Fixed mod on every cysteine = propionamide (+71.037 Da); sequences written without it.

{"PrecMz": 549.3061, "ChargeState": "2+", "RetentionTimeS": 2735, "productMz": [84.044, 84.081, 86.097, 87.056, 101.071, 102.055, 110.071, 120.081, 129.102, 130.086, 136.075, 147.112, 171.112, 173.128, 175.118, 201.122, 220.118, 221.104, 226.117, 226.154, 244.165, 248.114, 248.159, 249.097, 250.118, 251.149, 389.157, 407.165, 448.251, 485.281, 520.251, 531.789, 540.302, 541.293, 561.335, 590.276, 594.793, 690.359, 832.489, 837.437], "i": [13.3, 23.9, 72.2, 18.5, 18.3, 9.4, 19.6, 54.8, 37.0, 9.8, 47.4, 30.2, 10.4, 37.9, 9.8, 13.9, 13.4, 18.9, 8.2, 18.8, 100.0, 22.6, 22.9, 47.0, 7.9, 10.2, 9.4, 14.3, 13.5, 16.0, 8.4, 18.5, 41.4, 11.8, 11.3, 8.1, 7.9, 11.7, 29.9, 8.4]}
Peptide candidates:
  QHGTILGFPK, probability 99%
Mass error: -4.8 ppm
Matched intensity: 70%
Bonds covered: 6 of 9
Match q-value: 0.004
From protein: Glutamate dehydrogenase 1, mitochondrial (GLUD1, P00366)
Protein positions: 354-363
Precursor neutral mass: 1096.598 Da
Residues the ladder does not order: G3-I5, G7-F8
Fragment assignments: 147.112 y1; 244.165 y2; 448.251 y4; 561.335 y5; 832.489 y8; 485.281 y9^2; 129.102 y1-18; 130.086 y1-17; 226.154 y2-18; 248.114 b2-18; 249.097 b2-17; 407.165 b4-17; 520.251 b5-17; 690.359 b7-17; 837.437 b8-17; 101.071 a1; 540.302 parent-18^2; 171.112 LG internal; 84.044 imm Q-17; 84.081 imm K-17; 86.097 imm L/I; 110.071 imm H; 120.081 imm F

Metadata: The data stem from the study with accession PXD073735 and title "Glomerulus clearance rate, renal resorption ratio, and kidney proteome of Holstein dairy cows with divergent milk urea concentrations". Sample organism: Bos taurus. Experimental condition: strain: German Holstein; material: kidney cortex and medulla; medium: total mixed ration, 15% crude protein. Proteolysis was carried out with trypsin. Instrument used: Q Exactive HF.